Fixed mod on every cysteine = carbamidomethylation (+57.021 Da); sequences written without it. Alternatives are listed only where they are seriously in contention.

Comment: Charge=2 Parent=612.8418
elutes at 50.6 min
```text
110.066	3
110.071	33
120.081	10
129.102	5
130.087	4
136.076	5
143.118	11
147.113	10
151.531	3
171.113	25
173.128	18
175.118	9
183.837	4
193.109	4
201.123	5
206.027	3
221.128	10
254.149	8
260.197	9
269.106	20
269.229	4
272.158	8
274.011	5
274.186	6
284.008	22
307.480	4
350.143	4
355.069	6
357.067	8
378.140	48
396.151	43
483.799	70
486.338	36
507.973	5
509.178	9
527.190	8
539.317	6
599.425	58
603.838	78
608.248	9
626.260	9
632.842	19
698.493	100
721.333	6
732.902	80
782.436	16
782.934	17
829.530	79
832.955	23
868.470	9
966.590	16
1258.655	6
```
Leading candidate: EEHMVIVIVR (confidence 99%)
Modified residues: none; Calculated monoisotopic mass: 1223.6696 Da; Precursor mass error: -0.5 ppm; Bond coverage: 7 of 9; Taxon: Homo sapiens; Measured neutral mass: 1223.669 Da; Order not shown by the fragments: V7-I8
Assignments:
- imm. H, 110.071
- y1+, 175.118
- int. HM, 269.106
- y2+, 274.186
- b3-H2O+, 378.140
- b3+, 396.151
- y8++, 483.799
- y4+, 486.338
- b4-H2O+, 509.178
- b4+, 527.190
- y9-H2O++, 539.317
- y5+, 599.425
- parent-H2O++, 603.838
- b5-H2O+, 608.248
- b5+, 626.260
- y6+, 698.493
- b6-H2O+, 721.333
- y7+, 829.530
- y8+, 966.590

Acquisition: Species sampled: Homo sapiens. Fragment ions were generated by HCD.